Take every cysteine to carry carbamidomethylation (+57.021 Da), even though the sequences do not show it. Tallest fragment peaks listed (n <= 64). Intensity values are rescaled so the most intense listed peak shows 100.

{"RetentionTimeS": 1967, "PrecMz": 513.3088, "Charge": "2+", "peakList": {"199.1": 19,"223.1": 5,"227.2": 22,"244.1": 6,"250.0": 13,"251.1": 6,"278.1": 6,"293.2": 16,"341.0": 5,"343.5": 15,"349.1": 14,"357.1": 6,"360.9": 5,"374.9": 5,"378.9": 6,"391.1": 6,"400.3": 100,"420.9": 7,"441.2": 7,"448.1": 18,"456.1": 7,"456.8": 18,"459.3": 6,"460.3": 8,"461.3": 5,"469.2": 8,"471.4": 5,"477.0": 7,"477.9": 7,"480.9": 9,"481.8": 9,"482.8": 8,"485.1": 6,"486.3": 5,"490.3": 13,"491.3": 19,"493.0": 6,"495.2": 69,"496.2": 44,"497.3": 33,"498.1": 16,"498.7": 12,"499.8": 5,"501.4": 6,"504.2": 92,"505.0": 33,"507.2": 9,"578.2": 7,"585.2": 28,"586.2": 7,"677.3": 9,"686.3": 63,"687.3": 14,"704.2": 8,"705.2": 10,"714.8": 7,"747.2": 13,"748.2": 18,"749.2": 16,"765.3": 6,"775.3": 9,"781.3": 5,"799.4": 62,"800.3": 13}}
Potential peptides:
* LIITHVSSR [99%]
Elemental formula: C45H80N14O13
Calculated mass: 1024.6029 Da
Error: +0.1 ppm
Bond coverage: 6 of 8
Organism: Escherichia coli
Observed mass: 1024.603 Da
Residues the ladder does not order: S7-R9
Assignments:
- y3, 349.1
- y4, 448.1
- y5, 585.2
- y5²⁺, 293.2
- y6, 686.3
- y7, 799.4
- y7²⁺, 400.3
- y8²⁺, 456.8
- b2, 227.2
- b4, 441.2
- b5, 578.2
- b6, 677.3
- y2-H2O, 244.1
- y7-H2O, 781.3
- a2, 199.1
- precursor-H2O²⁺, 504.2
- y5 13C, 586.2
- y6 13C, 687.3
- y7 13C, 800.3

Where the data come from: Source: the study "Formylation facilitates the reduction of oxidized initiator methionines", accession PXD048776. The specimen is from Escherichia coli. Conditions of this sample: method: C18 nanoLC, Orbitrap Fusion Lumos, positive mode, DDA CID. Proteolysis: trypsin. Fragmentation was done with CID. Fragment m/z values are accurate only to about 0.5.